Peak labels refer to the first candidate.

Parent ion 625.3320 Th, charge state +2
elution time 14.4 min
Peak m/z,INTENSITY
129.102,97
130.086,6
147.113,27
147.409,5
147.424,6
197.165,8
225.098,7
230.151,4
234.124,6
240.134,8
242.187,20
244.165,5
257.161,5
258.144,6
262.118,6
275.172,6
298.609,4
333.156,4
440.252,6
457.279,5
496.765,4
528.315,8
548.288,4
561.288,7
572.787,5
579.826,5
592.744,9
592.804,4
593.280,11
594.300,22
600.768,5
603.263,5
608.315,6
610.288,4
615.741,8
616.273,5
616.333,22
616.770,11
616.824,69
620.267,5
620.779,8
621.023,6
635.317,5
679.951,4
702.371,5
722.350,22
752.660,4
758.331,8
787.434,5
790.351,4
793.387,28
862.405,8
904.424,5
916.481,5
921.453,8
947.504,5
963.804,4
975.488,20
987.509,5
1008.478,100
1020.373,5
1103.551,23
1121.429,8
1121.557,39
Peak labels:
y1	147.113
y2	275.172
y4	548.288
y5	635.317
y6	722.350
y7	793.387
y8	921.453
y9	1008.478
y10	1121.557
y10(2+)	561.288
b2	242.187
b4	457.279
b5	528.315
b7	702.371
b8	862.405
b9	975.488
b10	1103.551
y1-H2O	129.102
y1-NH3	130.086
y2-H2O	257.161
y2-NH3	258.144
y8-NH3	904.424
b4-NH3	440.252
a9	947.504
p-H2O(2+)	616.333
p-NH3(2+)	616.824
Likeliest peptide: KISQASSC(cam)LQK (confident, 99%)
Modified residues: carbamidomethylation on C8 | Backbone bonds with an ion: 10 of 10 | Neutral mass: 1248.649 Da | Residues whose order the peaks leave open: none

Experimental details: Experimental condition: run type: standard. How were the ions fragmented? By HCD. No biological sample was used; the peptides were synthesised.